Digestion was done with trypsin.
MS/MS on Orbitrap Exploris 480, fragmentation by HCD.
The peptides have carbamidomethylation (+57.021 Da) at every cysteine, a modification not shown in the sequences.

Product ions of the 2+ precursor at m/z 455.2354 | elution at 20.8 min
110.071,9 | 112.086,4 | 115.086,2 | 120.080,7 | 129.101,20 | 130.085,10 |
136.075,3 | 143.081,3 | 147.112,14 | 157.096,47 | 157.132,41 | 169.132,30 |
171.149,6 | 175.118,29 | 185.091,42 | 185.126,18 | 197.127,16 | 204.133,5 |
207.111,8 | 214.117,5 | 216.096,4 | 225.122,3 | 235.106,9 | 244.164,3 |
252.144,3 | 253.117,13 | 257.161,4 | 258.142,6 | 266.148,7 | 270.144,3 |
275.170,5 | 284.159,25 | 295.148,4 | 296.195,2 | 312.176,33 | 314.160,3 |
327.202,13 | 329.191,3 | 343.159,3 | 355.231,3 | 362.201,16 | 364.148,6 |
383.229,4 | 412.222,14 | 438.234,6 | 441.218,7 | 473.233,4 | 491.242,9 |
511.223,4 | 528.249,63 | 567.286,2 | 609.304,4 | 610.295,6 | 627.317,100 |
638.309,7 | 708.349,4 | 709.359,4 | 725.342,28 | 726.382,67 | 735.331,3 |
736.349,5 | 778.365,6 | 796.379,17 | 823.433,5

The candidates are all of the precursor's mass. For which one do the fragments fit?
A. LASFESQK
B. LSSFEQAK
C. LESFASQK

A fits best.

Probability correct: 99%
Peaks accounted for: 120.080 = imm F, 129.101 = y_1-H2O, 130.085 = y_1-NH3, 147.112 = y_1, 157.132 = a_2, 185.126 = b_2, 244.164 = a_3, 257.161 = y_2-H2O, 258.142 = y_2-NH3, 275.170 = y_2, 362.201 = y_3, 364.148 = int SFE, 473.233 = y_4-H2O, 491.242 = y_4, 638.309 = y_5, 725.342 = y_6, 778.365 = y_7-H2O, 796.379 = y_7